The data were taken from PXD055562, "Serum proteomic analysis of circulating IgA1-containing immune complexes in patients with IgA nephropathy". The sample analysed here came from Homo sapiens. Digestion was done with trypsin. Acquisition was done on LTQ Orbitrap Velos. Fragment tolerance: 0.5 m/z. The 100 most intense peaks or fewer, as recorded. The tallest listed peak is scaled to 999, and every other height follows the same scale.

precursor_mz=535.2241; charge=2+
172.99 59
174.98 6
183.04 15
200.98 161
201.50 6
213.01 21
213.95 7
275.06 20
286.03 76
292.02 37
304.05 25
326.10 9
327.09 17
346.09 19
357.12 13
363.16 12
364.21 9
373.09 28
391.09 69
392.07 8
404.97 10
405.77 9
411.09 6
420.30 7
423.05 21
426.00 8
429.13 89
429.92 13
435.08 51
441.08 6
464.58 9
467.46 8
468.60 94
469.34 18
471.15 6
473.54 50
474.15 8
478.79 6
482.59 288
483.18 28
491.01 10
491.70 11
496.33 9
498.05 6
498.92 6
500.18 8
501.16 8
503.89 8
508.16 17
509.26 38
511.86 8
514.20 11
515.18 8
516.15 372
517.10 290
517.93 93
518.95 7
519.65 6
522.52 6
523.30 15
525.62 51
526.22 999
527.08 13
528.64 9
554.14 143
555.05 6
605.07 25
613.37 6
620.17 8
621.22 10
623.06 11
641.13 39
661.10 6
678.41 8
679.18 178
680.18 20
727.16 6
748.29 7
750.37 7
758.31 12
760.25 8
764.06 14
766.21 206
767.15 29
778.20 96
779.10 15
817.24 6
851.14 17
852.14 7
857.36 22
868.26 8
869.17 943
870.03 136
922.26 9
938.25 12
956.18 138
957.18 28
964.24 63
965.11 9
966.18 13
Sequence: LSCSYSHWS
Chance of being right: 99%
Formula: C47H64N12O15S | Theoretical neutral mass: 1068.4335 Da | Error: +0.2 ppm | Share of listed intensity explained: 77% | Bonds covered: 8 of 8 | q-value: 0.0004 | Protein: C4b-binding protein alpha chain (C4BPA, P04003) | Observed mass: 1068.434 Da | Specificity: one end was not made by the enzyme
Marked peaks: 172.99 a2 | 200.98 b2 | 286.03 b3-H2O | 292.02 y2 | 304.05 b3 | 373.09 b4-H2O | 391.09 b4 | 392.07 b4 M+1 | 429.13 y3 | 435.08 y7²⁺ | 482.59 b8²⁺ | 516.15 y4 | 526.22 p-H2O²⁺ | 554.14 b5 | 555.05 b5 M+1 | 641.13 b6 | 679.18 y5 | 680.18 y5 M+1 | 766.21 y6 | 767.15 y6 M+1 | 778.20 b7 | 779.10 b7 M+1 | 869.17 y7 | 870.03 y7 M+1 | 956.18 y8 | 957.18 y8 M+1 | 964.24 b8 | 965.11 b8 M+1